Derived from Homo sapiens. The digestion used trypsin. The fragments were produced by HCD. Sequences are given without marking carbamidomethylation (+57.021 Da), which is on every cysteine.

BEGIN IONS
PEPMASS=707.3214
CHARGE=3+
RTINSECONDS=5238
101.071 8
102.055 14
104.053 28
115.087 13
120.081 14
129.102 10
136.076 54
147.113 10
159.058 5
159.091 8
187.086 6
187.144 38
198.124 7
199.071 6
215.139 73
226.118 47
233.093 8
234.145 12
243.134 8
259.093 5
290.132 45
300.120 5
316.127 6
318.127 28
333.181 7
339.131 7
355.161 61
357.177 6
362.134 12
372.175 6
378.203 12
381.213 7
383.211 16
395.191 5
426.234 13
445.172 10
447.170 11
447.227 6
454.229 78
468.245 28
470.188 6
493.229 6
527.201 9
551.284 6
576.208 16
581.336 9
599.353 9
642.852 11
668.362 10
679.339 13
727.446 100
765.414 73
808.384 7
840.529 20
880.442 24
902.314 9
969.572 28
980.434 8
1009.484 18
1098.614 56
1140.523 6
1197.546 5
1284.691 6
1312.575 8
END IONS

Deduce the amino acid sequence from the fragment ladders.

The 3+ precursor ion, m/z 707.3214, has neutral mass 2118.942 Da.

y fragments, read from the C-terminus, starting with one water and one proton (19.018):
y1 147.113: +128.095 = K
y2 234.145: +87.032 = S
y3 381.213: +147.068 = F
y4 468.245: +87.032 = S
y6 668.362: +200.117 = a gap that may be L/I + S, or T + V (this step gives no order)
y7 765.414: +97.052 = P
y8 880.442: +115.028 = D
y9 1009.484: +129.042 = E
y10 1140.523: +131.039 = M
y11 1197.546: +57.023 = G
y12 1312.575: +115.029 = maybe D
The gap from the last y ion to the whole peptide (MH+) is 807.37, which corresponds to a stretch of undetermined residues

Take a proton (1.007) as the start and read the b series from the N-terminus:
b2 226.118: +225.111 = a gap that may be P + Q (this step gives no order)
b3 355.161: +129.043 = E
b4 454.229: +99.068 = V
b5 551.284: +97.055 = P
b6 679.339: +128.055 = Q
b7 808.384: +129.045 = E
b9 980.434: +172.050 = a gap that may be D + G (this step gives no order)

These singly charged ions give only part of the sequence: {225.111}EVPQE{115.029}GMEDP{200.117}SFSK.

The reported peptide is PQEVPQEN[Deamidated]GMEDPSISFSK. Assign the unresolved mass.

225.111: PQ, 225.111 by calculation
115.029: N[Deamidated], 115.027 by calculation
200.117: SI, 200.116 by calculation
The peptide's calculated mass is 2118.942 Da.

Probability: 99%
Peak assignments:
101.071: Imm-Q
102.055: Imm-E
104.053: Imm-M
120.081: Imm-F
129.102: y1-H2O
147.113: y1
198.124: a2
226.118: b2
234.145: y2
300.120: int DPS
355.161: b3
357.177: int QEV
381.213: y3
383.211: y7++
426.234: a4
454.229: b4
468.245: y4
470.188: int PQEN[Deamidated]
551.284: b5
668.362: y6
679.339: b6
765.414: y7
808.384: b7
880.442: y8
980.434: b9
1009.484: y9
1140.523: y10
1197.546: y11
1312.575: y12